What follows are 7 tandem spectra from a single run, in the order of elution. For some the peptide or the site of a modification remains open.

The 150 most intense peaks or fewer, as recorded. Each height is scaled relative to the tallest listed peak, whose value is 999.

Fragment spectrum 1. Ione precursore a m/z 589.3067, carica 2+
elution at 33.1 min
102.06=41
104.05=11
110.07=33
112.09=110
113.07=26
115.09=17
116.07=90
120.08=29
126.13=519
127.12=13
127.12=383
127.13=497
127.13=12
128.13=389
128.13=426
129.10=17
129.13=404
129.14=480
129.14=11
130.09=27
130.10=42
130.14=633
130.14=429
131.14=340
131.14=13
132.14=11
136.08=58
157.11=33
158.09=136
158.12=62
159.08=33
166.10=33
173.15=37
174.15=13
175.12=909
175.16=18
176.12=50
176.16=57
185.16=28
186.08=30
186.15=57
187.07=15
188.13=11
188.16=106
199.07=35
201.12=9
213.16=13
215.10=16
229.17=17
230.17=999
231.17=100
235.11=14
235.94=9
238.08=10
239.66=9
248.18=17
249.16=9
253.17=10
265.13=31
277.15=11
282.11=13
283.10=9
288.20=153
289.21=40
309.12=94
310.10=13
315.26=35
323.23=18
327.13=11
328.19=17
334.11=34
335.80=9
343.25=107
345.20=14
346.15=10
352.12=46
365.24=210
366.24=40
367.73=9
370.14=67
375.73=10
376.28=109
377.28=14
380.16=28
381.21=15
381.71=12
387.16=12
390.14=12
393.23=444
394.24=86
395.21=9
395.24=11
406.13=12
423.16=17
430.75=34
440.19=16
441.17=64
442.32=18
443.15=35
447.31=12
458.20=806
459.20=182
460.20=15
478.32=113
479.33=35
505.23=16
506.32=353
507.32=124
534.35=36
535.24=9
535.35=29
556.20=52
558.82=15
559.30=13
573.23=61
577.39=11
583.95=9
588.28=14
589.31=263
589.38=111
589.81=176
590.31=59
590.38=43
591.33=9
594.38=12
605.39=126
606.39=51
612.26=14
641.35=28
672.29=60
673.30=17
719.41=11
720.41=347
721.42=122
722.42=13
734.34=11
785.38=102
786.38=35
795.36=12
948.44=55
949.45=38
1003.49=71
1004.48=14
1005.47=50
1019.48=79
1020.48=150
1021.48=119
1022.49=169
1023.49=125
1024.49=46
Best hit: (tmt)-YIVDAD(-h2o)DR - 45%; (tmt)-YIVDADD(-h2o)R - 45%
The peaks do not settle the modification site.
Protein: Basigin (Bsg, P18572)
Residues: 190-197
Measured neutral mass: 1176.599 Da
Peaks accounted for (top candidate): Imm-R-NH3 at 112.09, reporter ion at 126.13, reporter ion at 127.12, reporter ion at 127.12, reporter ion at 127.13, reporter ion at 127.13, reporter ion at 128.13, reporter ion at 128.13, reporter ion at 129.13, reporter ion at 129.14, reporter ion at 129.14, reporter ion at 130.14, reporter ion at 130.14, reporter ion at 131.14, reporter ion at 131.14, reporter ion isotope at 132.14, Imm-Y at 136.08, y1-H2O at 157.11, y1-NH3 at 158.09, int(DA-CO) at 159.08, y1 at 175.12, y1 isotope at 176.12, int(IV-CO) at 185.16, int(DA) at 187.07, int(IV) at 213.16, int(VD) at 215.10, cleaved tag at 230.17, cleaved tag isotope at 231.17, int(IVD) at 328.19, a1 at 365.24, a1 isotope at 366.24, y3-NH3 at 370.14, y3 at 387.16, b1 at 393.23, b1 isotope at 394.24, b1 2nd isotope at 395.24, y4-H2O at 440.19, y4-NH3 at 441.17, y4 at 458.20, y4 isotope at 459.20, y4 2nd isotope at 460.20, a2 at 478.32, a2 isotope at 479.33, b2 at 506.32, b2 isotope at 507.32, y5-NH3 at 556.20, y5 at 573.23, a3 at 577.39, p++ at 589.31, p++ isotope at 589.81, p++ 2nd isotope at 590.31, b3 at 605.39, b3 isotope at 606.39, y6 at 672.29, y6 isotope at 673.30, b4 at 720.41, b4 isotope at 721.42, b4 2nd isotope at 722.42, y7 at 785.38, y7 isotope at 786.38, b7 at 1003.49

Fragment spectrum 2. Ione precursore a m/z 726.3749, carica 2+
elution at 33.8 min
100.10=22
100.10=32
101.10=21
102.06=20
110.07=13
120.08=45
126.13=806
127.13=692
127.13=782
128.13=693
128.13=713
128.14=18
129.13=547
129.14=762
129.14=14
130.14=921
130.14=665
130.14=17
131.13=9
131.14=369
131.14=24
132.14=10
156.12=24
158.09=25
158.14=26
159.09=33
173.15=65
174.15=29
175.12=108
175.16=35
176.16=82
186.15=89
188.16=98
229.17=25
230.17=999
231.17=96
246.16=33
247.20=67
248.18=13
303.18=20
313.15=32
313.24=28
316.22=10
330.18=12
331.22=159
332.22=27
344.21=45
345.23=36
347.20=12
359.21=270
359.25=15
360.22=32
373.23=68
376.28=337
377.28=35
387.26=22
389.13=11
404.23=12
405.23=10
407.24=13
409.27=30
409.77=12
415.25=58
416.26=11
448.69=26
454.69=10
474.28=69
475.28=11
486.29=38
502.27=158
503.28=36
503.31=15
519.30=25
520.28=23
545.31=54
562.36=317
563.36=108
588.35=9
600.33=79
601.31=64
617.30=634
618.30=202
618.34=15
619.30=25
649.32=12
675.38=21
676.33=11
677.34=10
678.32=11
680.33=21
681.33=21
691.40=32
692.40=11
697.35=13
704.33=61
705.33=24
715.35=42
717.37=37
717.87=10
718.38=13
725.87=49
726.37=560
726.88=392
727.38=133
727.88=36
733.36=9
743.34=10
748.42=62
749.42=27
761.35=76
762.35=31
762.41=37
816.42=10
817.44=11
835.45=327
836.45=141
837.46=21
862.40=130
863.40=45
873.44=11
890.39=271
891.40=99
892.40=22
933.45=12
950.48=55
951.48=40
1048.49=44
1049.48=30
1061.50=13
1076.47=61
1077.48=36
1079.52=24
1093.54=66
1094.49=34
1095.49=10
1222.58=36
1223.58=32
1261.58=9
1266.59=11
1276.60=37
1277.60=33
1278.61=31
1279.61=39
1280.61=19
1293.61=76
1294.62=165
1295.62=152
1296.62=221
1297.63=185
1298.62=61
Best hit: (tmt)-EE(me)DSGEWK(tmt) - 55%; (tmt)-E(me)EDSGEWK(tmt) - 35%
The peaks do not settle the modification site.
Protein: Myomesin 2 (Myom2, Q14BI5)
Residues: 853-860
Measured neutral mass: 1450.735 Da
Peaks accounted for (top candidate): Imm-E at 102.06, reporter ion at 126.13, reporter ion at 127.13, reporter ion at 127.13, reporter ion at 128.13, reporter ion at 128.13, reporter ion at 128.14, reporter ion at 129.13, reporter ion at 129.14, reporter ion at 129.14, reporter ion at 130.14, reporter ion at 130.14, reporter ion at 130.14, reporter ion at 131.13, reporter ion at 131.14, reporter ion at 131.14, reporter ion isotope at 132.14, Imm-W at 159.09, cleaved tag at 230.17, cleaved tag isotope at 231.17, a1 at 331.22, a1 isotope at 332.22, b1 at 359.21, y1-NH3 at 359.25, b1 isotope at 360.22, y1 at 376.28, y1 isotope at 377.28, int(DSGE) at 389.13, a2 at 474.28, a2 isotope at 475.28, b2 at 502.27, b2 isotope at 503.28, y2 at 562.36, y2 isotope at 563.36, b3 at 617.30, b3 isotope at 618.30, b3 2nd isotope at 619.30, a4 at 676.33, a4 isotope at 677.34, y3 at 691.40, y3 isotope at 692.40, b4 at 704.33, b4 isotope at 705.33, p-H2O++ at 717.37, p-H2O++ isotope at 717.87, p++ at 726.37, p++ isotope at 726.88, p++ 2nd isotope at 727.38, p++ 3rd isotope at 727.88, a5 at 733.36, b5-H2O at 743.34, y4 at 748.42, y4 isotope at 749.42, b5 at 761.35, b5 isotope at 762.35, y5-H2O at 817.44, y5 at 835.45, y5 isotope at 836.45, y5 2nd isotope at 837.46, a6 at 862.40, a6 isotope at 863.40, b6 at 890.39, b6 isotope at 891.40, b6 2nd isotope at 892.40, y6-NH3 at 933.45, y6 at 950.48, y6 isotope at 951.48, a7 at 1048.49, a7 isotope at 1049.48, b7 at 1076.47, b7 isotope at 1077.48, y7 at 1093.54

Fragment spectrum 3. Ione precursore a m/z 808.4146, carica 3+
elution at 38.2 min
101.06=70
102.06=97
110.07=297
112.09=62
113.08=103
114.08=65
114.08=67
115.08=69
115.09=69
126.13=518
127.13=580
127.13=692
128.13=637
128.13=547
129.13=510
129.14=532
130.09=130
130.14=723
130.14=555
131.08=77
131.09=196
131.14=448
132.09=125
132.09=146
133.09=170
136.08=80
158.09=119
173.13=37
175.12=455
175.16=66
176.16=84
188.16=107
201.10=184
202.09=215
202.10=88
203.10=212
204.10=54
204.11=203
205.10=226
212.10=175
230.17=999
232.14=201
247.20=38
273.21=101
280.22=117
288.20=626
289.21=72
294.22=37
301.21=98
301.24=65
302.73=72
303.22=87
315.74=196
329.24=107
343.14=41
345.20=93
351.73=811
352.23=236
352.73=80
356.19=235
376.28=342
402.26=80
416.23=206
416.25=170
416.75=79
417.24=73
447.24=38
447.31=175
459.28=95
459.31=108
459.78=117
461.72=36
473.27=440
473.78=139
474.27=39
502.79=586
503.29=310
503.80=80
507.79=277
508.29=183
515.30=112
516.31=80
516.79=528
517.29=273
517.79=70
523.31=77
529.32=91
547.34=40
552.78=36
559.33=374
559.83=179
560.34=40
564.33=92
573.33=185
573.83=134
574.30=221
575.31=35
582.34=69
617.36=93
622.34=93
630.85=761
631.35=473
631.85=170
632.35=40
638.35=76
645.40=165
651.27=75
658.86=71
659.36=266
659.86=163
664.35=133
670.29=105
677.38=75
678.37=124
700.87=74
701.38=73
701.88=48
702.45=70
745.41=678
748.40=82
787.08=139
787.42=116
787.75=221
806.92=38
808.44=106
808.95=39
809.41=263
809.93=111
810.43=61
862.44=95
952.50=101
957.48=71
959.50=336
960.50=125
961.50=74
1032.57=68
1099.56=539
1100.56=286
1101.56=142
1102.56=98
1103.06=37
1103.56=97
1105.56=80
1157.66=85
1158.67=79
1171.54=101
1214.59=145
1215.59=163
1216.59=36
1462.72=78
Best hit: (tmt)-K(tmt)DENSIN(deam)GM(ox)PNMTVELR - 90%
Monoisotopic mass: 2422.2238 Da
Precursor mass error: -0.8 ppm
Bonds covered: 15 of 16
Protein: Glycogen debranching enzyme (Agl, F8VPN4)
Residues: 791-807
Measured neutral mass: 2422.222 Da
Peaks accounted for: Imm-R-NH3 at 112.09, reporter ion at 126.13, reporter ion at 127.13, reporter ion at 127.13, reporter ion at 128.13, reporter ion at 128.13, reporter ion at 129.13, reporter ion at 129.14, reporter ion at 130.14, reporter ion at 130.14, reporter ion at 131.14, y1-NH3 at 158.09, y1 at 175.12, cleaved tag at 230.17, y2 at 288.20, y2 isotope at 289.21, b1++ at 294.22, int(PNM) at 343.14, b2++ at 351.73, b2++ isotope at 352.23, b2++ 2nd isotope at 352.73, b3++ at 416.25, b3++ isotope at 416.75, b4++ at 473.27, b4++ isotope at 473.78, b5-H2O++ at 507.79, b5-H2O++ isotope at 508.29, y4 at 516.31, b5++ at 516.79, b5++ isotope at 517.29, b5++ 2nd isotope at 517.79, b6-H2O++ at 564.33, b6++ at 573.33, b6++ isotope at 573.83, y5 at 617.36, b7-NH3++ at 622.34, b7++ at 630.85, b7++ isotope at 631.35, b7++ 2nd isotope at 631.85, b7++ 3rd isotope at 632.35, b8++ at 659.36, b8++ isotope at 659.86, b2 at 702.45, y6 at 748.40, p-CH4SO+++ at 787.08, p-CH4SO+++ isotope at 787.42, p-CH4SO+++ 2nd isotope at 787.75, y7 at 862.44, y8 at 959.50, y8 isotope at 960.50, y8 2nd isotope at 961.50, b5 at 1032.57, y10-CH4SO at 1099.56, y10-CH4SO isotope at 1100.56, y10-CH4SO 2nd isotope at 1101.56, y10-CH4SO 3rd isotope at 1102.56, y11-CH4SO at 1214.59, y11-CH4SO isotope at 1215.59, y11-CH4SO 2nd isotope at 1216.59

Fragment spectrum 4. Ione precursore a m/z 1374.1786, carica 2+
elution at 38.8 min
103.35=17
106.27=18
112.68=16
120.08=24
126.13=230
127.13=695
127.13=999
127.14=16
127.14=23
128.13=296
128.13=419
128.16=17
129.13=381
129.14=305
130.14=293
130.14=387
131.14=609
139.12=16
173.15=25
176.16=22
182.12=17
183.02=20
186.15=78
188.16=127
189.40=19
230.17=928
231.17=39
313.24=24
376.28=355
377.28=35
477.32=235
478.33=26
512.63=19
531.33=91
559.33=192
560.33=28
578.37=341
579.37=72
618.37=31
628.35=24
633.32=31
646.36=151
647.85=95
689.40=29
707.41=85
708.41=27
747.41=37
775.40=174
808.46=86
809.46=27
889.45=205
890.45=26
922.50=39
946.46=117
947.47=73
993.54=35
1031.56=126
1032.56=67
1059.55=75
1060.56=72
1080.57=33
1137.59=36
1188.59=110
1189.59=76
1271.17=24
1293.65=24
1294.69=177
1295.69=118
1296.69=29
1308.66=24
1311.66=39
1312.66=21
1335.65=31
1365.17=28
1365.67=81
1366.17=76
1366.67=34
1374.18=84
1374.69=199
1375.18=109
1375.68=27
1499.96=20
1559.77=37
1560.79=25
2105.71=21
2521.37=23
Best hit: (tmt)-TK(succ)SENGLEFTSSGSANTETTK(tmt) - 90%
Monoisotopic mass: 2746.3551 Da
Precursor mass error: -4.5 ppm
Bonds covered: 17 of 20
Protein: Non-selective voltage-gated ion channel VDAC1 (Vdac1, Q60932)
Residues: 46-66
Measured neutral mass: 2746.343 Da
Peaks accounted for: Imm-F at 120.08, reporter ion at 126.13, reporter ion at 127.13, reporter ion at 127.13, reporter ion at 127.14, reporter ion at 127.14, reporter ion at 128.13, reporter ion at 128.13, reporter ion at 129.13, reporter ion at 129.14, reporter ion at 130.14, reporter ion at 130.14, reporter ion at 131.14, cleaved tag at 230.17, cleaved tag isotope at 231.17, y1 at 376.28, y1 isotope at 377.28, y2 at 477.32, y2 isotope at 478.33, a2 at 531.33, b2 at 559.33, b2 isotope at 560.33, y3 at 578.37, y3 isotope at 579.37, a3 at 618.37, b3-H2O at 628.35, b3 at 646.36, y4-H2O at 689.40, y4 at 707.41, y4 isotope at 708.41, a4 at 747.41, b4 at 775.40, y5 at 808.46, y5 isotope at 809.46, b5 at 889.45, b5 isotope at 890.45, y6 at 922.50, b6 at 946.46, b6 isotope at 947.47, y7 at 993.54, a7 at 1031.56, b7 at 1059.55, b7 isotope at 1060.56, y8 at 1080.57, y9 at 1137.59, b8 at 1188.59, b8 isotope at 1189.59, y11-H2O at 1293.65, y11 at 1311.66, y11 isotope at 1312.66, p-H2O++ at 1365.17, p-NH3++ at 1365.67, p-NH3++ isotope at 1366.17, p-NH3++ 2nd isotope at 1366.67, p++ at 1374.18, p++ isotope at 1374.69, p++ 2nd isotope at 1375.18, p++ 3rd isotope at 1375.68, y13 at 1559.77

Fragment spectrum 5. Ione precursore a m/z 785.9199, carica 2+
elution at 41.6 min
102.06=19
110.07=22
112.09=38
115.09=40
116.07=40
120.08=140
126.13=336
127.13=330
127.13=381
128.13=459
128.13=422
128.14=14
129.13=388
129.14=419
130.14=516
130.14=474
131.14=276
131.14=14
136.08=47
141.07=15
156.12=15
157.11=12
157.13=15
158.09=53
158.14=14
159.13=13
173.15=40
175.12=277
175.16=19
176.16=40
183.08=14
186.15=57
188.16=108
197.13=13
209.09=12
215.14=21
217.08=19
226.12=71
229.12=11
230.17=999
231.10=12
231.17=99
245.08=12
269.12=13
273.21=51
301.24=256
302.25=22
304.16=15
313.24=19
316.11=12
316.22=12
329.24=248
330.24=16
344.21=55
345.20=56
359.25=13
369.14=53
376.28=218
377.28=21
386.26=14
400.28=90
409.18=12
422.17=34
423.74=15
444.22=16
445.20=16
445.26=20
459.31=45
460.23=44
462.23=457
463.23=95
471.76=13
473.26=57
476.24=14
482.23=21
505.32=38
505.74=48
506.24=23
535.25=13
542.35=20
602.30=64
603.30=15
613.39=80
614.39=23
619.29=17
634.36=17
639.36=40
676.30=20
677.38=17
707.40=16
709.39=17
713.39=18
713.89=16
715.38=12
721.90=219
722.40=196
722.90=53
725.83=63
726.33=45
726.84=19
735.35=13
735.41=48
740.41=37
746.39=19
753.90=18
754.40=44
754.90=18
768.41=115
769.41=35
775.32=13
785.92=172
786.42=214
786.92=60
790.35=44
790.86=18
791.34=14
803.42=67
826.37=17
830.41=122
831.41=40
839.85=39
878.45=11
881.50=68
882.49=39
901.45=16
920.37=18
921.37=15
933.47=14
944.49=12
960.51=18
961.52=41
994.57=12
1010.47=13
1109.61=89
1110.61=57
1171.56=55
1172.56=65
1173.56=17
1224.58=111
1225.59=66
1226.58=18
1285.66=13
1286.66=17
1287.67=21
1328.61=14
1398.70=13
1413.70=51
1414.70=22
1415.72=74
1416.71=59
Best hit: (tmt)-VAE(-h2o)QELLDASER - 80%; (tmt)-VAEQE(-h2o)LLDASER - 10%
The peaks do not settle the modification site.
Protein: Myosin-4 (Myh4, Q5SX39)
Residues: 1705-1716
Measured neutral mass: 1569.825 Da
Peaks accounted for (top candidate): Imm-E at 102.06, Imm-R-NH3 at 112.09, reporter ion at 126.13, reporter ion at 127.13, reporter ion at 127.13, reporter ion at 128.13, reporter ion at 128.13, reporter ion at 128.14, reporter ion at 129.13, reporter ion at 129.14, reporter ion at 130.14, reporter ion at 130.14, reporter ion at 131.14, reporter ion at 131.14, y1-H2O at 157.11, y1-NH3 at 158.09, y1 at 175.12, cleaved tag at 230.17, cleaved tag isotope at 231.17, a1 at 301.24, a1 isotope at 302.25, y2 at 304.16, b1 at 329.24, b1 isotope at 330.24, int(E(-h2o)QE) at 369.14, b2 at 400.28, y4-H2O at 444.22, y4-NH3 at 445.20, y4 at 462.23, y4 isotope at 463.23, int(E(-h2o)QEL) at 482.23, b4 at 639.36, a5 at 740.41, b5 at 768.41, b5 isotope at 769.41, p++ at 785.92, p++ isotope at 786.42, p++ 2nd isotope at 786.92, y7 at 803.42, b6 at 881.50, b6 isotope at 882.49, b7 at 994.57, b8 at 1109.61, b8 isotope at 1110.61, y10 at 1171.56, y10 isotope at 1172.56, y10 2nd isotope at 1173.56, y11-H2O at 1224.58, y11-H2O isotope at 1225.59, y11-H2O 2nd isotope at 1226.58

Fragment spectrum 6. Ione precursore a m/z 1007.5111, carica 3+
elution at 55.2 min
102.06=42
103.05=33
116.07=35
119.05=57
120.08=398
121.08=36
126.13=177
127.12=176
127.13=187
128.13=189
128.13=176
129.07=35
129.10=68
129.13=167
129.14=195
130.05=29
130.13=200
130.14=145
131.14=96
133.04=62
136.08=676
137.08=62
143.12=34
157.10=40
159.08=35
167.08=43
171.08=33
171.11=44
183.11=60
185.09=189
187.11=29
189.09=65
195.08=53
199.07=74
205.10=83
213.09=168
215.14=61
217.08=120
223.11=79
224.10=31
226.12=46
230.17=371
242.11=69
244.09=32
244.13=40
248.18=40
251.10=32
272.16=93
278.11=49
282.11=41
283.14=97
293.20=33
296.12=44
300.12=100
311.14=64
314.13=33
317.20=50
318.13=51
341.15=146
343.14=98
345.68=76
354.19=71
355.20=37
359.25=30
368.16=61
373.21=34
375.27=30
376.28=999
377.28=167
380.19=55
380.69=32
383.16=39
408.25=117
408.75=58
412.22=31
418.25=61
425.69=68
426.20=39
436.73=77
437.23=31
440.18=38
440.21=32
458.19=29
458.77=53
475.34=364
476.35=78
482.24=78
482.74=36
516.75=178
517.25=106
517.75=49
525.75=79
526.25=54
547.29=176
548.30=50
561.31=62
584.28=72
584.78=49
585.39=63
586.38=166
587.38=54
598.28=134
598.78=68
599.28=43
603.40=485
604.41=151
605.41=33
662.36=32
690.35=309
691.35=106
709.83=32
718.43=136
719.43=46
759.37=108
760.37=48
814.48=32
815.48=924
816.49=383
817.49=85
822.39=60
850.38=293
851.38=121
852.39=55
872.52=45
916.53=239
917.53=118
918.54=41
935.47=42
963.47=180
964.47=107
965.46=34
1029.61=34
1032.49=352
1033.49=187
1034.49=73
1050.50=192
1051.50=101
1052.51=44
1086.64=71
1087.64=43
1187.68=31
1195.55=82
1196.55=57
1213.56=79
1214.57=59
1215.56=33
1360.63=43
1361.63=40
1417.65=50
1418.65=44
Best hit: (tmt)-STEE(me)C(cam)LSYFGVSETTGLTPDQVK(tmt) - 65%; (tmt)-STE(me)EC(cam)LSYFGVSETTGLTPDQVK(tmt) - 25%
The peaks do not settle the modification site.
Protein: Sarcoplasmic/endoplasmic reticulum calcium ATPase 1 (Atp2a1, Q8R429)
Residues: 8-30
Measured neutral mass: 3019.511 Da
Peaks accounted for (top candidate): Imm-E at 102.06, Imm-F at 120.08, Imm-F isotope at 121.08, reporter ion at 126.13, reporter ion at 127.12, reporter ion at 127.13, reporter ion at 128.13, reporter ion at 128.13, int(GV-CO) at 129.10, reporter ion at 129.13, reporter ion at 129.14, reporter ion at 130.13, reporter ion at 130.14, reporter ion at 131.14, Imm-C(cam) at 133.04, Imm-Y at 136.08, Imm-Y isotope at 137.08, int(GL-CO) at 143.12, int(GV) at 157.10, int(TG) at 159.08, int(GL) at 171.11, int(PD-CO) at 185.09, int(VS) at 187.11, int(SE-CO) at 189.09, int(SE-H2O) at 199.07, int(FG) at 205.10, int(PD) at 213.09, int(LT) at 215.14, int(SE) at 217.08, int(SY-CO) at 223.11, int(GVS-H2O) at 226.12, cleaved tag at 230.17, int(DQ) at 244.09, int(GVS) at 244.13, int(SY) at 251.10, int(TGL) at 272.16, int(YF-CO) at 283.14, int(TPD-H2O) at 296.12, int(SET-H2O) at 300.12, int(YF) at 311.14, int(TPD) at 314.13, b1 at 317.20, int(SET) at 318.13, int(PDQ) at 341.15, y1-NH3 at 359.25, int(YFG) at 368.16, int(TTGL) at 373.21, y1 at 376.28, y1 isotope at 377.28, y5++ at 408.25, y5++ isotope at 408.75, b2 at 418.25, int(PDQV) at 440.21, y6++ at 458.77, y2 at 475.34, y2 isotope at 476.35, b3 at 547.29, b3 isotope at 548.30, y3-H2O at 585.39, y3-NH3 at 586.38, y3-NH3 isotope at 587.38, y3 at 603.40, y3 isotope at 604.41, y3 2nd isotope at 605.41, a4 at 662.36, b4 at 690.35, b4 isotope at 691.35, y4 at 718.43, y4 isotope at 719.43, y5 at 815.48, y5 isotope at 816.49, y5 2nd isotope at 817.49, a5 at 822.39, b5 at 850.38, b5 isotope at 851.38, b5 2nd isotope at 852.39, y6 at 916.53, y6 isotope at 917.53, y6 2nd isotope at 918.54, a6 at 935.47, b6 at 963.47, b6 isotope at 964.47, b6 2nd isotope at 965.46, y7 at 1029.61, b7-H2O at 1032.49, b7-H2O isotope at 1033.49, b7-H2O 2nd isotope at 1034.49, b7 at 1050.50, b7 isotope at 1051.50, b7 2nd isotope at 1052.51, y8 at 1086.64, y8 isotope at 1087.64, y9 at 1187.68, b8-H2O at 1195.55, b8-H2O isotope at 1196.55, b8 at 1213.56, b8 isotope at 1214.57, b8 2nd isotope at 1215.56, b9 at 1360.63, b9 isotope at 1361.63, b10 at 1417.65, b10 isotope at 1418.65

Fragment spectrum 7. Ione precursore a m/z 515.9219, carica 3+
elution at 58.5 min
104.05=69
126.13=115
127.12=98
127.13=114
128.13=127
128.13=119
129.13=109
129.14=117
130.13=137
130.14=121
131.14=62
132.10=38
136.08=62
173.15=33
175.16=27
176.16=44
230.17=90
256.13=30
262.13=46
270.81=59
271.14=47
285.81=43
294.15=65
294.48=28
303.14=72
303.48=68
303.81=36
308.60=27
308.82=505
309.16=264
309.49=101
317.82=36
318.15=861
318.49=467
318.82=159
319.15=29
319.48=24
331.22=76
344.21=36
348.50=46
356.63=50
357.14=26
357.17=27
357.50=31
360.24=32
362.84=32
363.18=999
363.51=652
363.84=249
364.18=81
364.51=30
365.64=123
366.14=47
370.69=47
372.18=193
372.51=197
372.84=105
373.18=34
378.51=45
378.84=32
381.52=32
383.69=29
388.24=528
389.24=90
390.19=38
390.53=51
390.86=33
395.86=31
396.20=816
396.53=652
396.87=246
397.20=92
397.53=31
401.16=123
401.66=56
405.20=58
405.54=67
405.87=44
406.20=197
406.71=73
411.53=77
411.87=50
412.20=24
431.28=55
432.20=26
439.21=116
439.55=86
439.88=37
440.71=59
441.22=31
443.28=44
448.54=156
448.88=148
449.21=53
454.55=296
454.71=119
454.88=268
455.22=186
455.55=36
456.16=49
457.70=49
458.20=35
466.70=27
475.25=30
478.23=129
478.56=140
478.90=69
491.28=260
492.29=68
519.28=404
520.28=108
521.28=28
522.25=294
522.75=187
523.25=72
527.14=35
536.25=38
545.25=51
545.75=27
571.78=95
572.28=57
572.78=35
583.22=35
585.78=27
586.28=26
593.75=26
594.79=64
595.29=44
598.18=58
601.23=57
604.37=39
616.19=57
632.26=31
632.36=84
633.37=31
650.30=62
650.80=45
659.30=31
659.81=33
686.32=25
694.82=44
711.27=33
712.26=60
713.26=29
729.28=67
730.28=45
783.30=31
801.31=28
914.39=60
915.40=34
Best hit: (tmt)-TGMLPANYVEAI, carrying a calcium ion in place of two protons (+37.947 Da) at an undetermined site - 90%
Measured neutral mass: 1544.744 Da
Peaks accounted for: Imm-M at 104.05, reporter ion at 126.13, reporter ion at 127.12, reporter ion at 127.13, reporter ion at 128.13, reporter ion at 128.13, reporter ion at 129.13, reporter ion at 129.14, reporter ion at 130.13, reporter ion at 130.14, reporter ion at 131.14, y1 at 132.10, Imm-Y at 136.08, cleaved tag at 230.17, b1 at 331.22, a2 at 360.24, b2 at 388.24, b2 isotope at 389.24, a3 at 491.28, a3 isotope at 492.29, b3 at 519.28, b3 isotope at 520.28, a4 at 604.37, y5 at 632.26, b4 at 632.36, b4 isotope at 633.37, y6-NH3 at 729.28, y6-NH3 isotope at 730.28, y8 at 914.39, y8 isotope at 915.40

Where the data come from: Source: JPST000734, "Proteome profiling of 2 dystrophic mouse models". The sample was obtained from Mus musculus. Sample conditions: strain: C57BL/6 background; material: tibialis anterior muscle; health: mixed: healthy and Duchenne muscular dystrophy models; time: 80 weeks of age; multiplexed genotypes: wild type, mdx, mdx52 (3 mice each); fraction: IEF fraction 24. For digestion, trypsin was used. The measurements used Q Exactive as the mass spectrometer and HCD for fragmentation.